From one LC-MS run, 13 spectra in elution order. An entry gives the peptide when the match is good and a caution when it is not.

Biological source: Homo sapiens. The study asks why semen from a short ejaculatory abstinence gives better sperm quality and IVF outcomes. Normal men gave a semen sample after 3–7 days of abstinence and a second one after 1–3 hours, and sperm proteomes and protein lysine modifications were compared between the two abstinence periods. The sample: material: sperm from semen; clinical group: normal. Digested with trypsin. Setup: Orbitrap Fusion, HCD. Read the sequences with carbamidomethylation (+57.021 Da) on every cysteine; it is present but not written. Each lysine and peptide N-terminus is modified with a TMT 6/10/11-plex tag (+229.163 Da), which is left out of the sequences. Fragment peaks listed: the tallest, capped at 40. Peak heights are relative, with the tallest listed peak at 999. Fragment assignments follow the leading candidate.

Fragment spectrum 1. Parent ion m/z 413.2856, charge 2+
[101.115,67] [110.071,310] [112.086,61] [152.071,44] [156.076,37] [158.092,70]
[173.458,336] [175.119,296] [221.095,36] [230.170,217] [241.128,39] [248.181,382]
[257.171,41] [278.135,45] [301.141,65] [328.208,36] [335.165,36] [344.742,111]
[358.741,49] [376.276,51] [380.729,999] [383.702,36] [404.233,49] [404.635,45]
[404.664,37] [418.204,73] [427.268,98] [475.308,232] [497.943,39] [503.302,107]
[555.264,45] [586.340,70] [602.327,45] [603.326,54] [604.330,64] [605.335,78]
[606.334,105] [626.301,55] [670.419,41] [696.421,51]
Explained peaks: -
ID: none found

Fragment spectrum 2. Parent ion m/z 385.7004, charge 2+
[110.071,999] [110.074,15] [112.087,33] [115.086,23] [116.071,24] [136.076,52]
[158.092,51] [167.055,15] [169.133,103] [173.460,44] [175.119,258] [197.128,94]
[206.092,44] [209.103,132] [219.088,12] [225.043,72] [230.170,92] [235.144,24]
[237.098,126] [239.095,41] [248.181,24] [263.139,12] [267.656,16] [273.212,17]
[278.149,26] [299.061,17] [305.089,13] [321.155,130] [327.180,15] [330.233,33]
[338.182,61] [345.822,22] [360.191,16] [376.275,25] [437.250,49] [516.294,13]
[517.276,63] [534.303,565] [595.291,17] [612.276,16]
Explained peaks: -
ID: none found

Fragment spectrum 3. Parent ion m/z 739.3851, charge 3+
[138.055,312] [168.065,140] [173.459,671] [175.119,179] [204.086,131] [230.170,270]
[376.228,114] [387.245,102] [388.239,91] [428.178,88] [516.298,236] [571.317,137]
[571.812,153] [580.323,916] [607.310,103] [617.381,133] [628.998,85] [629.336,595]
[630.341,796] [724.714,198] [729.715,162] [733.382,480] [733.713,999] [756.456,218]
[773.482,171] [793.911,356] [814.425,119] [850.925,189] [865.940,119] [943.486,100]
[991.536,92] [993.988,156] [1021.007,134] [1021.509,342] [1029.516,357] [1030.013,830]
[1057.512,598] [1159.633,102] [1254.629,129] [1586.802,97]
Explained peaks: -
ID: unidentified

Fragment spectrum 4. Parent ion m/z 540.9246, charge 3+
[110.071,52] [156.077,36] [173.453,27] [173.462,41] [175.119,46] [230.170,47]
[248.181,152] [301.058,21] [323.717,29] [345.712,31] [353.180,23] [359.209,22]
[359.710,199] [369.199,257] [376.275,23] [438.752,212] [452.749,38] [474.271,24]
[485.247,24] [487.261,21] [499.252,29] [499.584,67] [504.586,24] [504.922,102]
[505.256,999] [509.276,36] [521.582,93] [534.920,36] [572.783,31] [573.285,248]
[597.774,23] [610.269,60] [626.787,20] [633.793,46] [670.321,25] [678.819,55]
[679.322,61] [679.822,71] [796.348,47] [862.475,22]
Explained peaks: -
ID: no peptide assigned

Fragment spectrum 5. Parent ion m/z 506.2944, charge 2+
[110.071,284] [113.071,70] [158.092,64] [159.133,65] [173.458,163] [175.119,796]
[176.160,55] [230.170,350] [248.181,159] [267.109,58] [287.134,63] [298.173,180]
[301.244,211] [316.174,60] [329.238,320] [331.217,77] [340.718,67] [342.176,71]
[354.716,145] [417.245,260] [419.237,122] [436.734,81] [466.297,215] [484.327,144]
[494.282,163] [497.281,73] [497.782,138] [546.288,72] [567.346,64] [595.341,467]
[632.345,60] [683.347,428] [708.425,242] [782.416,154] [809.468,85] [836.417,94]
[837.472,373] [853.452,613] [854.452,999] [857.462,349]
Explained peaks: -
ID: none found

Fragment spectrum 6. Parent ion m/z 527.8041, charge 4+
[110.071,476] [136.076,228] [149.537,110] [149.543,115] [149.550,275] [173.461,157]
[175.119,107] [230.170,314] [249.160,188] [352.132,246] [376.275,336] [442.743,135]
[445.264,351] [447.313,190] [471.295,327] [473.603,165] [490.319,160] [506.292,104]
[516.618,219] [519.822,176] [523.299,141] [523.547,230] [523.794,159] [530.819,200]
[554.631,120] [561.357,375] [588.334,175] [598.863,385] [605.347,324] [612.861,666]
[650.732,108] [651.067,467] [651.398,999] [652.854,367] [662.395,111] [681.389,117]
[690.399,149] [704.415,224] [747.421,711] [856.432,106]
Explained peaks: -
ID: unidentified

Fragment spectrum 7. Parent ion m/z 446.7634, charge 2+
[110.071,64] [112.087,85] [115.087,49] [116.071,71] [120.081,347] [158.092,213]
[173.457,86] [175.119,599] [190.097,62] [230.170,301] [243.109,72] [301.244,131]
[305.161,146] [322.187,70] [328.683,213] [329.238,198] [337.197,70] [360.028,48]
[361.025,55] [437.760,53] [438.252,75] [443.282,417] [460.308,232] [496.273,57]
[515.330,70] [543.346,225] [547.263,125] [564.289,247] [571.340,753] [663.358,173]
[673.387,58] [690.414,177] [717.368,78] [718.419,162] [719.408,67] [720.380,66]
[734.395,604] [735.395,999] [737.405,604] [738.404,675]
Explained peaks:
y1 +R	175.119
y2 +F	322.187
b3 +AAA	443.282
b5 +GA	571.340
y1-NH3	158.092
y2-NH3	305.161
a5	543.346
prec-H2O^2	437.760
prec-NH3^2	438.252
Imm-R-NH3	112.087
Imm-F	120.081
whole tag	230.170
ID: AAAGAFR (very weak, 30%)

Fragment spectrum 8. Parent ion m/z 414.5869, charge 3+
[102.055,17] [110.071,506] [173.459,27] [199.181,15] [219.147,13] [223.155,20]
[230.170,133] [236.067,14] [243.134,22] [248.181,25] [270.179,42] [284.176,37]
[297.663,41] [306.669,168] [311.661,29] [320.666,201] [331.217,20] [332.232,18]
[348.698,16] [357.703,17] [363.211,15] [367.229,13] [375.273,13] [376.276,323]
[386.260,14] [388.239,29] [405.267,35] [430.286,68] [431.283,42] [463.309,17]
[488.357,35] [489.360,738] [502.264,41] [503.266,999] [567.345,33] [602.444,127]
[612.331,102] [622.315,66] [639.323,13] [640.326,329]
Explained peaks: -
ID: unassigned

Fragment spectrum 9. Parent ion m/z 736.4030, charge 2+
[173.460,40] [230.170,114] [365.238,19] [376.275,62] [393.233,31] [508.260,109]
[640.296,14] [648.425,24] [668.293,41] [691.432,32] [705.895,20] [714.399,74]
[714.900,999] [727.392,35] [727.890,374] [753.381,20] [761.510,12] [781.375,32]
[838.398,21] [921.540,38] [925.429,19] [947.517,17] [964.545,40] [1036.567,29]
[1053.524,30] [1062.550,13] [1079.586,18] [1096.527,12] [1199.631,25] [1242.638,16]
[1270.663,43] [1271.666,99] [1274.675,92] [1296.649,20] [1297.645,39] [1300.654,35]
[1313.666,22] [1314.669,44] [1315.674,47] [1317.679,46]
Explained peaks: -
ID: not identified

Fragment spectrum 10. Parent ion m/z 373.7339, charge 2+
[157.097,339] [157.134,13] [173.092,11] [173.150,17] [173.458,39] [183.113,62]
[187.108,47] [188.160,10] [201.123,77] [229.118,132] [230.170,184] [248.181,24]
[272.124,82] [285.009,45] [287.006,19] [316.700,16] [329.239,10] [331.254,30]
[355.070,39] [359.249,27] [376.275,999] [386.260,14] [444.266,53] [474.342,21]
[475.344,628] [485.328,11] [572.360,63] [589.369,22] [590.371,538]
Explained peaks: -
ID: unidentified

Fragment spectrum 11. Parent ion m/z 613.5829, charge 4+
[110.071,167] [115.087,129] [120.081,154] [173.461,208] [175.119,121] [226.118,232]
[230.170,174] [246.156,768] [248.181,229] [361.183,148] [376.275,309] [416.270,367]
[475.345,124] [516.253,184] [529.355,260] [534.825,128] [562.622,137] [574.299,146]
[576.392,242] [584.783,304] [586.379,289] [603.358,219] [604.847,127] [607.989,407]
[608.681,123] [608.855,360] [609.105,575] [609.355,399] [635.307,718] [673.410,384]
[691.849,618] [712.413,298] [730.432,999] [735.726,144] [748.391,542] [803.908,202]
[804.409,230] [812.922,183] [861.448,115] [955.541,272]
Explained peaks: -
ID: none found

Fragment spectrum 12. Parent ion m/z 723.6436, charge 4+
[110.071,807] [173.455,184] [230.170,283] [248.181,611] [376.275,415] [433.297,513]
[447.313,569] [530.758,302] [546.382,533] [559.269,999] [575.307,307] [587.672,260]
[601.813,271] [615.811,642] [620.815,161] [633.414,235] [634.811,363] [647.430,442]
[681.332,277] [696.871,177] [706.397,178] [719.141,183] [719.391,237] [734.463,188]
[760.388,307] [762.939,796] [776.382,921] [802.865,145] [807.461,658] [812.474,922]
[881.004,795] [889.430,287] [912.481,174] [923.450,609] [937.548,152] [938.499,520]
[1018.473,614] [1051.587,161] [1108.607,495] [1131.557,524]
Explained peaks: -
ID: none found

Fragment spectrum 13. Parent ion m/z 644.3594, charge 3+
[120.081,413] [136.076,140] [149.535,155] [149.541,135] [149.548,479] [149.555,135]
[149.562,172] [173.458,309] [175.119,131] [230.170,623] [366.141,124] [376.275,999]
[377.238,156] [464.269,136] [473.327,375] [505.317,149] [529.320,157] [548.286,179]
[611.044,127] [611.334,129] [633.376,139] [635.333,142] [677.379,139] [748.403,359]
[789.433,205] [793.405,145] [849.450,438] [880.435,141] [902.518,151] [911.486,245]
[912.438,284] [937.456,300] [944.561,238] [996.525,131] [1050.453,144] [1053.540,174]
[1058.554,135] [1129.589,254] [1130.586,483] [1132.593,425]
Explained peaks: -
ID: unidentified
Seems to contain ions of: SFGGGTGSGFTSLLMER, 3+, precursor 644.99. Ions: y1 175.119, b2 464.269, y4 548.286, b5 635.333, y6 748.403, b7 793.405, y7 849.450, b8 880.435, b9 937.456, y8 996.525, y9 1053.540